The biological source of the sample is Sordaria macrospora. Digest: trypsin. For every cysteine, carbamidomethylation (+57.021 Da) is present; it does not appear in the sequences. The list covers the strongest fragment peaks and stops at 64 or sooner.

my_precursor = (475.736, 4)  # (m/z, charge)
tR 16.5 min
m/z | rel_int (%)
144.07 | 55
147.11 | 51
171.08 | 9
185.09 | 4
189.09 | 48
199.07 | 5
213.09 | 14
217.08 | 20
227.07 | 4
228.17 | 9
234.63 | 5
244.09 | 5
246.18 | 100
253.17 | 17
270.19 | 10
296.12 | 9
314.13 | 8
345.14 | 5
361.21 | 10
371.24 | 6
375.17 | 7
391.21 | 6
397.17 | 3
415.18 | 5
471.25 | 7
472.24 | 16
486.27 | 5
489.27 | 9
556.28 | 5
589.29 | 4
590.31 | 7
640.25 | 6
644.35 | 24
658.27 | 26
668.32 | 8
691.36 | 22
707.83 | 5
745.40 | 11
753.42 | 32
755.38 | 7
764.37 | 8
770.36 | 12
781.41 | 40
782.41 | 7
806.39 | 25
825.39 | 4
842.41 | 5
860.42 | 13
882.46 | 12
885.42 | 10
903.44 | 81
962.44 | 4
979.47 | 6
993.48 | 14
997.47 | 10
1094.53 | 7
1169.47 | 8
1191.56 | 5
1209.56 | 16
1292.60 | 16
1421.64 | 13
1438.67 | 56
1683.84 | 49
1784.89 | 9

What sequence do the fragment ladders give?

A neutral mass of 1898.915 Da follows from the precursor at m/z 475.736 with charge 4+.

y ladder as read from the C-terminus, with water plus a proton (19.018) as the base:
y1 147.11: +128.09 = K
y2 246.18: +99.07 = V
y3 361.21: +115.03 = D
y4 489.27: +128.06 = Q
y5 590.31: +101.04 = T
y6 691.36: +101.05 = T
y7 806.39: +115.03 = D
y8 903.44: +97.05 = P
y(n) 1683.84: +780.40 = a gap, not read here
y(n) 1784.89: +101.05 = T
Between the last y ion and the whole peptide (MH+): 115.03 = D

From the N-terminus, the b series, with one proton (1.007) as its origin:
b2 217.08: +216.07 = a gap, perhaps D + T, or E + S
b4 486.27: +269.19 = a gap, perhaps L/I + R
b(n) 860.42: +374.15 = a gap, not read here
b(n) 997.47: +137.05 = H
b(n) 1094.53: +97.06 = P
b(n) 1209.56: +115.03 = D

That gives DT<gap 269.19><gap 374.15>HPDTTQDVK; these steps do not settle the rest.

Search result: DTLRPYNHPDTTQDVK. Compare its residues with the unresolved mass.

LR weighs 269.185, for the gap of 269.19.
PYN weighs 374.159, for the gap of 374.15.
Total: 1898.912 Da calculated, 1898.915 Da from the precursor.

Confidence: 0.99
Marked peaks:
  147.11 y1+
  185.09 int. PD-CO
  189.09 a2+
  199.07 b2-H2O+
  213.09 int. PD
  217.08 b2+
  228.17 y2-H2O+
  234.63 b4-H2O++
  244.09 int. QD
  246.18 y2+
  270.19 int. LR
  296.12 int. PDT-H2O
  314.13 int. PDT
  345.14 int. TQD
  361.21 y3+
  371.24 int. TLR
  375.17 int. PYN
  415.18 int. PDTT
  471.25 y4-H2O+
  472.24 y4-NH3+
  486.27 b4+
  489.27 y4+
  590.31 y5+
  658.27 int. PDTTQD
  691.36 y6+
  707.83 y12++
  770.36 b13++
  806.39 y7+
  860.42 b7+
  885.42 y8-H2O+
  903.44 y8+
  979.47 b8-H2O+
  997.47 b8+
  1094.53 b9+
  1191.56 b10-H2O+
  1209.56 b10+
  1292.60 b11-H2O+
  1683.84 y14+
  1784.89 y15+